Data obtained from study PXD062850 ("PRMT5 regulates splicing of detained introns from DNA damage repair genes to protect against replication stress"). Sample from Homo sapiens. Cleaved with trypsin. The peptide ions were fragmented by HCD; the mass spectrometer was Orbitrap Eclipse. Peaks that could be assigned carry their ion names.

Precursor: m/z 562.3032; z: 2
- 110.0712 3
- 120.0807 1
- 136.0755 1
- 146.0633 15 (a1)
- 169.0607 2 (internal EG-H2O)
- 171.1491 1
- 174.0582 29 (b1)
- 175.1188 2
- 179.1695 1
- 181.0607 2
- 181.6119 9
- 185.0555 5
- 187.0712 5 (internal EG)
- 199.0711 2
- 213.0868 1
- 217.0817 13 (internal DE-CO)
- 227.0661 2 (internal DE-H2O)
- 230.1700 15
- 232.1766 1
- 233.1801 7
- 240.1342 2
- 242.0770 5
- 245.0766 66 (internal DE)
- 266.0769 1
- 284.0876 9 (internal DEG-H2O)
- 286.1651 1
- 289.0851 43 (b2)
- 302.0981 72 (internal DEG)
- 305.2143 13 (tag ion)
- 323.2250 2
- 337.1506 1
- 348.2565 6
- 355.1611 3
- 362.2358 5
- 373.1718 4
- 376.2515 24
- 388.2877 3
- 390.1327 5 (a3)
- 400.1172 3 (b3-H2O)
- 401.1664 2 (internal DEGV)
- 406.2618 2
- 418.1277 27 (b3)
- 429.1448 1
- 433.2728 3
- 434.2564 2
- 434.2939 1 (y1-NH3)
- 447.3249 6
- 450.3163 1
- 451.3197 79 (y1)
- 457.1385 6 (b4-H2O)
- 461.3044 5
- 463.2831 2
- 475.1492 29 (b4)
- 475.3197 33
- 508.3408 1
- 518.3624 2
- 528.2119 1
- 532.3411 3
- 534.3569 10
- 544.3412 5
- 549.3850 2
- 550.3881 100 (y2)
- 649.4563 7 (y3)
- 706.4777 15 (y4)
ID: [Acetyl]-MDEGVVK[TMTpro] 0.99
Modified residues: acetylation on the N-terminus and a TMTpro tag on K7
Calculated mass: 1122.5916 Da
Precursor error: +0.3 ppm
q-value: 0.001
From protein: PHD finger protein 3 (PHF3, Q92576)
Location: 89-95
Neutral mass: 1122.592 Da
Residues whose order the peaks leave open: none